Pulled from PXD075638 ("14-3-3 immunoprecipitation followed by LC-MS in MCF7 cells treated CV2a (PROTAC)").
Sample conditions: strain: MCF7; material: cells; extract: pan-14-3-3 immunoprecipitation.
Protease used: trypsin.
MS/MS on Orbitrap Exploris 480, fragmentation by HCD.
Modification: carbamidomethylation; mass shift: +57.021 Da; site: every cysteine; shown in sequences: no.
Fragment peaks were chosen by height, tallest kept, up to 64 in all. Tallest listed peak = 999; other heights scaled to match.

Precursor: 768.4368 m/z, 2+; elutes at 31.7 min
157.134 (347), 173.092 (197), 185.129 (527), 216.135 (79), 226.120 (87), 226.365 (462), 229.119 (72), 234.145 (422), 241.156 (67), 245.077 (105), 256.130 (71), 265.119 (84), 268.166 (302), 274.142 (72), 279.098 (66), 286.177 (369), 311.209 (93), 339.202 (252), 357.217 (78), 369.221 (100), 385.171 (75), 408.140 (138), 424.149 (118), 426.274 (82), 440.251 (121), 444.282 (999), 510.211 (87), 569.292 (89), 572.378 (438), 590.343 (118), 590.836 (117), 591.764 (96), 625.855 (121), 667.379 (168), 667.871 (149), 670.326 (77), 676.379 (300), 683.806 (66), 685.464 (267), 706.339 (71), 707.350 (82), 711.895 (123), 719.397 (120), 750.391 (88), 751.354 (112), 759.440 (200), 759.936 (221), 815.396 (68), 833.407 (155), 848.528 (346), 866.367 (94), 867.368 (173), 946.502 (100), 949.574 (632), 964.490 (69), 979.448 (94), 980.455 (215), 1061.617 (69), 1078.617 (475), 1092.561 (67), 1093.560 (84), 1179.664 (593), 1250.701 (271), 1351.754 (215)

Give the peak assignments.
157.13 is a2 | 173.09 is int(AT) | 185.13 is b2 | 216.14 is y2-H2O | 234.15 is y2 | 256.13 is int(TAT-H2O) | 265.12 is int(TY) | 268.17 is b3-H2O | 274.14 is int(TAT) | 286.18 is b3 | 339.20 is b4-H2O | 357.22 is b4 | 426.27 is y4-H2O | 440.25 is b5-H2O | 444.28 is y4 | 569.29 is b6-H2O | 572.38 is y5 | 625.86 is y11 2+ | 667.38 is y12-H2O 2+ | 667.87 is y12-NH3 2+ | 676.38 is y12 2+ | 685.46 is y6 | 711.90 is y13 2+ | 759.44 is precursor-H2O 2+ | 759.94 is precursor-H2O 2+ isotope | 833.41 is b8-H2O | 848.53 is y7 | 949.57 is y8 | 1078.62 is y9 | 1179.66 is y10 | 1250.70 is y11 | 1351.75 is y12

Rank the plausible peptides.
- LATATETYIKPISK (0.99)

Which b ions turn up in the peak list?
b2, b3 and b4.